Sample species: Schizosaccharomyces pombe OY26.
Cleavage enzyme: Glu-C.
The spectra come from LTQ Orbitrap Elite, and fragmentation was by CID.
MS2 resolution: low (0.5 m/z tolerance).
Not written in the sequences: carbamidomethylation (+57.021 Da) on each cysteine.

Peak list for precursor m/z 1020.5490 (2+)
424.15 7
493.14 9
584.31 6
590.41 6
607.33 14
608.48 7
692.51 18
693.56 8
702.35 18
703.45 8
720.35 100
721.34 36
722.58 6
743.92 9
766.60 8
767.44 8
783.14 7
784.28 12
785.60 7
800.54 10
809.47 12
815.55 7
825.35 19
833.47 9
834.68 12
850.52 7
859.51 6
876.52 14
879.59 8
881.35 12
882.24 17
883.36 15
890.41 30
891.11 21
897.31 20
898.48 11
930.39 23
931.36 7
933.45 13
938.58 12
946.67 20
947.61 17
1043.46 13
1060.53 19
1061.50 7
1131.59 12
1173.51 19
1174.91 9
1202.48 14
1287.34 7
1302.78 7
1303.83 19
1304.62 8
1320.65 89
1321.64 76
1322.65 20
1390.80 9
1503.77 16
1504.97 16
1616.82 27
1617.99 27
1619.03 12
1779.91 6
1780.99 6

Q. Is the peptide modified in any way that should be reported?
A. No modification to report.

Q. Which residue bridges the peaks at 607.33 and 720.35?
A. Measured gap 113.02 versus residue mass 113.08: a match to leucine or isoleucine (L/I).

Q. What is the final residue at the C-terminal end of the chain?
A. Glutamate, symbol E.

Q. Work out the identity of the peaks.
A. 424.15 = y3 +YLE | 1320.65 = y12 | 607.33 = b5 | 720.35 = b6 +I | 930.39 = b8 +PL | 1131.59 = b10 +SN | 1202.48 = b11 +A | 1390.80 = b13 +TS | 1503.77 = b14 +L | 1616.82 = b15 +L | 1779.91 = b16 +Y | 890.41 = b16 2+ | 1302.78 = y12-H2O | 590.41 = b5-NH3 | 702.35 = b6-H2O | 608.48 = b5 isotope | 703.45 = b6-H2O isotope | 721.34 = b6 isotope | 931.36 = b8 isotope | 1321.64 = y12 isotope | 1617.99 = b15 isotope | 1780.99 = b16 isotope

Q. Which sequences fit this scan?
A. KVYSEIPLSNATSLLYLE (prob. 99%)

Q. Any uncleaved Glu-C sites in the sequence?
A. Total missed: 1 (after E5).

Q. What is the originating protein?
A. 26S proteasome regulatory subunit rpn12 (rpn12, P50524), residues 181 to 198.